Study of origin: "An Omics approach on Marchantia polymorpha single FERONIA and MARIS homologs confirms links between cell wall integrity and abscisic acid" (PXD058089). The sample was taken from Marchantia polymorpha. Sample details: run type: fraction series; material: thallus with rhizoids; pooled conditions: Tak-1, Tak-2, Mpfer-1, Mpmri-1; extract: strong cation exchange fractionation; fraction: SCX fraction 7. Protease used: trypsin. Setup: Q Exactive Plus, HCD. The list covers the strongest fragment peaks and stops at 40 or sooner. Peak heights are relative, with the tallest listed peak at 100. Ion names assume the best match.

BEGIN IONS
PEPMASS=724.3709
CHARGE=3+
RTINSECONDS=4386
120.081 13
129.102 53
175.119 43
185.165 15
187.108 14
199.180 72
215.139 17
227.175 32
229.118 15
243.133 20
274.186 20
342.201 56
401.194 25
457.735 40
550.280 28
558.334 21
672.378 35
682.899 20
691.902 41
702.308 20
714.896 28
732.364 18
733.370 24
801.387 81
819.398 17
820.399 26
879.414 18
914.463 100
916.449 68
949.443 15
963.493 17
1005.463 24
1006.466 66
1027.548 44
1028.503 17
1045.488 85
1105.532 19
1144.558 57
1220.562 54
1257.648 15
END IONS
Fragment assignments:
175.12 y1+ +R
274.19 y2+ +V
558.33 y5+ +GNI
672.38 y6+ +N
916.45 y8+ +DE
1045.49 y9+ +E
1144.56 y10+ +V
1257.65 y11+ +I
702.31 b6+
801.39 b7+ +V
401.19 b7++
914.46 b8+ +L
457.74 b8++
1027.55 b9+ +I
199.18 LI-CO internal
227.18 LI internal
229.12 EV internal
342.20 EVL internal
Best match: M(ox)AKPEEVLIVEDENGNIVR
Reliability: firm, 99%
Mods: oxidation on M1; Elemental formula: C92H155N25O33S; Matched intensity: 59%; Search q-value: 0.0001; Source protein: Importin N-terminal domain-containing protein (Mp_7g03970, A0AAF6BVX9); Residues: 426-444; Protein's organism: Marchantia polymorpha; Observed mass: 2170.091 Da; Order taken from the database: M1-E6, D12-E13, G15-I17